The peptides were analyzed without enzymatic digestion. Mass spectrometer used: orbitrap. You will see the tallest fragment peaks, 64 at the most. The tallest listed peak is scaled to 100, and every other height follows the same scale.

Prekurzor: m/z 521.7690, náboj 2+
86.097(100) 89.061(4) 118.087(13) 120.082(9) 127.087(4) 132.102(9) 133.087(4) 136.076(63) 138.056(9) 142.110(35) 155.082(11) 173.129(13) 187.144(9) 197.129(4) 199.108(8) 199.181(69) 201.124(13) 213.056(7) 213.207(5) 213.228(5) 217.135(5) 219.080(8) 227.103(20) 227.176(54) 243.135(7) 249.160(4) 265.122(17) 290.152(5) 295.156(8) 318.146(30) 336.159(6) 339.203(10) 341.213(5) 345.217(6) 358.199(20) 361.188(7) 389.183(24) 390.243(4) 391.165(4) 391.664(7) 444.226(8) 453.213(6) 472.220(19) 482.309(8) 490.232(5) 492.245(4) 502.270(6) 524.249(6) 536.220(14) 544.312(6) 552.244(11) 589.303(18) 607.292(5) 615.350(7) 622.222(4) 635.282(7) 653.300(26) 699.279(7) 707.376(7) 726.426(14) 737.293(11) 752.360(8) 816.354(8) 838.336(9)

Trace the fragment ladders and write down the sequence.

Neutral mass 1041.523 Da (precursor m/z 521.7690, 2+).

y fragments, read from the C-terminus, starting with one water and one proton (19.018):
y1 118.087: +99.069 = V
y2 265.122: +147.035 = M(+15.99)
y3 336.159: +71.037 = A
y? 653.300: +317.141 = a gap of unknown composition
y? 816.354: +163.054 = Y
The whole peptide (MH+) lies 226.18 above the last y ion, matching a gap consistent with L/I + L/I

b series (read from the N-terminus; start 1.007, a proton):
b2 227.176: +226.169 = a gap consistent with L/I + L/I
b3 390.243: +163.067 = Y
b5 544.312: +154.069 = possibly G + P
b6 707.376: +163.064 = Y
How far from the last b ion to MH+ minus water? 317.14 = a gap of unknown composition

From these steps alone: {226.169}Y{154.069}YAM[Oxidation]V.

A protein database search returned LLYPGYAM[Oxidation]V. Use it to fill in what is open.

LL weighs 226.168, for the gap of 226.169.
PG weighs 154.074, for the gap of 154.069.
The peptide's calculated mass is 1041.521 Da.

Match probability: 99%
Annotation: 118.087 is y1, 265.122 is y2, 336.159 is y3, 653.300 is y6, 816.354 is y7, 227.176 is b2, 390.243 is b3, 544.312 is b5, 707.376 is b6, 201.124 is y2-CH4SO, 318.146 is y3-H2O, 492.245 is y5-CH4SO, 589.303 is y6-CH4SO, 752.360 is y7-CH4SO, 199.181 is a2, 127.087 is internal PG-CO, 155.082 is internal PG, 219.080 is internal AM[Oxidation], 389.183 is internal PGYA, 536.220 is internal PGYAM[Oxidation], 86.097 is imm. L/I, 136.076 is imm. Y